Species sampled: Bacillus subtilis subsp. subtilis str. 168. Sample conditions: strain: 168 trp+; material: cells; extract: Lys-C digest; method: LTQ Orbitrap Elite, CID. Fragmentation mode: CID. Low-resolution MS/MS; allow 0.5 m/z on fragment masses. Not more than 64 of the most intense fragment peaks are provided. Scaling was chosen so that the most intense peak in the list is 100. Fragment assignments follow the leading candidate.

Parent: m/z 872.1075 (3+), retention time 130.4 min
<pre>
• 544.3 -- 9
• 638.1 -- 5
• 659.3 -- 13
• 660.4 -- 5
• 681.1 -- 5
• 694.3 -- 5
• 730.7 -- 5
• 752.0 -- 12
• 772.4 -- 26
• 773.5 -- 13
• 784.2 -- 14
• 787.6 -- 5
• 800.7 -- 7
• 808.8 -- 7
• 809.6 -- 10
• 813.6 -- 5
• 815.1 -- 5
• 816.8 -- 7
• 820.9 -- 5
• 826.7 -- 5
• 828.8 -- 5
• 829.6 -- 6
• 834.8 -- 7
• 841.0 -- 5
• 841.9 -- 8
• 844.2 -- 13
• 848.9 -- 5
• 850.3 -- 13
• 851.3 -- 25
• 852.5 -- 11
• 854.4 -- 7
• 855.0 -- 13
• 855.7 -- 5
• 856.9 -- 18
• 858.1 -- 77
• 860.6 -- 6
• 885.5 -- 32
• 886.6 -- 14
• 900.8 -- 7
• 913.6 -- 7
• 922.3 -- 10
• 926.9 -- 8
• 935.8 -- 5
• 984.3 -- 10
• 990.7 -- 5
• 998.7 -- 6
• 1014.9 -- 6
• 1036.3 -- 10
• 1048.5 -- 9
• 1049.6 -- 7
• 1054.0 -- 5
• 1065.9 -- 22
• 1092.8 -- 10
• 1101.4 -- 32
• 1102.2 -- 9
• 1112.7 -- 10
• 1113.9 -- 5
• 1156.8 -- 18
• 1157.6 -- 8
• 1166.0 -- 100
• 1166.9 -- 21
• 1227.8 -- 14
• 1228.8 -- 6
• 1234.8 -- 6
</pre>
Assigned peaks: 544.3 = y4, 638.1 = b10++, 659.3 = y5, 660.4 = y5 iso1, 752.0 = b12++, 772.4 = y6, 773.5 = y6 iso1, 784.2 = y13++, 885.5 = y7, 886.6 = y7 iso1, 922.3 = b15++, 926.9 = y15++, 984.3 = y16++, 998.7 = y8, 1036.3 = b17++, 1048.5 = b8, 1049.6 = b8 iso1, 1065.9 = y17++, 1101.4 = y18++, 1112.7 = y9, 1156.8 = y19-H2O++, 1166.0 = y19++, 1227.8 = y10, 1228.8 = y10 iso1, 1234.8 = b20++
Best hit: [Carbamyl]-IKEAYDREPELDNLLLDSYFK (prob. 0.60); alternatively IK[Carbamyl]EAYDREPELDNLLLDSYFK (prob. 0.20)
Positional isomers that this scan does not fully resolve.
Source protein: 6-phosphogluconate dehydrogenase, NADP(+)-dependent, decarboxylating (gndA, P80859)
Organism: Bacillus subtilis